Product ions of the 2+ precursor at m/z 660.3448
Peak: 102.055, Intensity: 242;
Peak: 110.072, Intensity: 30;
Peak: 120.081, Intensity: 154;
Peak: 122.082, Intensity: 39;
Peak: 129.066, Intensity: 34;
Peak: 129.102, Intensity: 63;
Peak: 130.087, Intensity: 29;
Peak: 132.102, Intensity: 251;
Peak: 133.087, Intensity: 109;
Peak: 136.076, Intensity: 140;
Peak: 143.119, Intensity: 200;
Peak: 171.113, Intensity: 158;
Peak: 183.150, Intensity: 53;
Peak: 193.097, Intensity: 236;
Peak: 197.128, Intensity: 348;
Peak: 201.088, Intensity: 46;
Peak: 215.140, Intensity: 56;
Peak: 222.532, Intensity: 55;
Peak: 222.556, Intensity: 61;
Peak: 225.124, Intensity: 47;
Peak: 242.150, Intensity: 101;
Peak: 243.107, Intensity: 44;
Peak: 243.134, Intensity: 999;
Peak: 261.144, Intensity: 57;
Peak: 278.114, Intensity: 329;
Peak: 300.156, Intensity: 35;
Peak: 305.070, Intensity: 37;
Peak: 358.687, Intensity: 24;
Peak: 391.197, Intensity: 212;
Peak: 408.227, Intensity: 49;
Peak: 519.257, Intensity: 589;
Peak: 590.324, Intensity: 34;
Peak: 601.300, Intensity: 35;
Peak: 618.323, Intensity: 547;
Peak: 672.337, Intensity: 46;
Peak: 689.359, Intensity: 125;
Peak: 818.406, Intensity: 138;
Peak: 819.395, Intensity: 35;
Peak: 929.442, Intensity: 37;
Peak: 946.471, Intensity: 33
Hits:
- (cam)-YGLQVAEAGLEL [75%]
Fragment matches: 132.102 = y1 | 261.144 = y2 | 278.114 = b2 | 391.197 = b3 | 519.257 = b4 | 618.323 = b5 | 689.359 = b6 | 818.406 = b7 | 946.471 = b9 | 243.134 = y2-H2O | 601.300 = b5-NH3 | 672.337 = b6-NH3 | 929.442 = b9-NH3 | 193.097 = a1 | 129.066 = internal AG | 143.119 = internal GL-CO | 171.113 = internal GL | 201.088 = internal AE | 242.150 = internal LQ | 300.156 = internal VAE | 102.055 = imm. E | 136.076 = imm. Y

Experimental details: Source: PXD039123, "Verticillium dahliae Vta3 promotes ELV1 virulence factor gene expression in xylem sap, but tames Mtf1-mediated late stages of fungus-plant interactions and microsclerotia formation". The sample under study is from Verticillium dahliae JR2. Sample conditions: strain: JR2; material: mycelium; medium: potato dextrose medium; time: 5 days growth; extract: GFP-Trap pull-down eluate. Peptides were produced with trypsin as the protease. What were the spectra measured on? Q Exactive HF. Fragment peaks have been charge-reduced to 1+ wherever their charge could be determined.